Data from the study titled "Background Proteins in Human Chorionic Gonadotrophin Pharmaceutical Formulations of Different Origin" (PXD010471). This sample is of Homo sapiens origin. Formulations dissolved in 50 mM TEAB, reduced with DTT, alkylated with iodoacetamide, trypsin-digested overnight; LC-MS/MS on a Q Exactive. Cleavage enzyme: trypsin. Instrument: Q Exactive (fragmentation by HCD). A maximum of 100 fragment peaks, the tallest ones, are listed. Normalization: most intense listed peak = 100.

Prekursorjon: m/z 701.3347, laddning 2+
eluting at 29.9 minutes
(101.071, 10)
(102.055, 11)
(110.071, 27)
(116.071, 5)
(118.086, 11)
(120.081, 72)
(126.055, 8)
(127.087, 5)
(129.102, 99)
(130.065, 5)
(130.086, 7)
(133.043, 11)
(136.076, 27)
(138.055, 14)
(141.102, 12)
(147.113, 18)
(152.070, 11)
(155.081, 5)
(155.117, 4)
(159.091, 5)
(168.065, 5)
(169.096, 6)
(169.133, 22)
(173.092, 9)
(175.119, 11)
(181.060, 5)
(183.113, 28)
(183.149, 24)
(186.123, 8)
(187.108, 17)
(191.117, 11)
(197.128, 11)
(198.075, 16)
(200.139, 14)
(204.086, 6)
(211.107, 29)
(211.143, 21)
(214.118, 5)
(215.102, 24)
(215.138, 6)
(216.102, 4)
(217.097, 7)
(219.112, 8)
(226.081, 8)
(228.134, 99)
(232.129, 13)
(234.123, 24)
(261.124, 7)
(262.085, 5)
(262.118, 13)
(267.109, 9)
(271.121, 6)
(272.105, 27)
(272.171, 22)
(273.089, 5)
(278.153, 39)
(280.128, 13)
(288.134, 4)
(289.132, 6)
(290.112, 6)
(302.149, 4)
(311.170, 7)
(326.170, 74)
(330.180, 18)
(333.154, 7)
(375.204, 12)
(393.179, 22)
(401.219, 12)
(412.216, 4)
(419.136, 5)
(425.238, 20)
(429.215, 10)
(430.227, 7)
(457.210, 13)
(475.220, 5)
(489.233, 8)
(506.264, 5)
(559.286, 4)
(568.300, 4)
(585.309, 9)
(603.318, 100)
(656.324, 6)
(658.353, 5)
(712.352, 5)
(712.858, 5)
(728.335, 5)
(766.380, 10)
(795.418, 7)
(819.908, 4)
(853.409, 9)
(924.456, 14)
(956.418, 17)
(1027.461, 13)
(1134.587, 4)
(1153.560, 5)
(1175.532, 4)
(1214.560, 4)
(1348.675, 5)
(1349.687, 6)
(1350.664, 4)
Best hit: INFACSYPLDMK
Assignment confidence: high, 99%
Runners-up: none found
Modified residues: none
Calculated monoisotopic mass: 1400.6468 Da
Precursor error: +5.7 ppm
Bond coverage: 10 of 11
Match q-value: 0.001
Protein's organism: Homo sapiens
Neutral mass: 1400.655 Da
Residues whose order the peaks leave open: I1-N2
Identified fragments:
mz,ion
120.081,F immonium
129.102,y1-H2O
130.086,y1-NH3
136.076,Y immonium
147.113,y1
200.139,a2
211.107,b2-NH3
228.134,b2
261.124,y2-NH3
262.085,ACS internal
278.153,y2
326.170,PLD internal
333.154,NFA internal
375.204,b3
393.179,y3
429.215,b4-NH3
457.210,PLDM internal
489.233,y4-NH3
506.264,y4
585.309,y5-H2O
603.318,y5
766.380,y6
853.409,y7
956.418,y8
1027.461,y9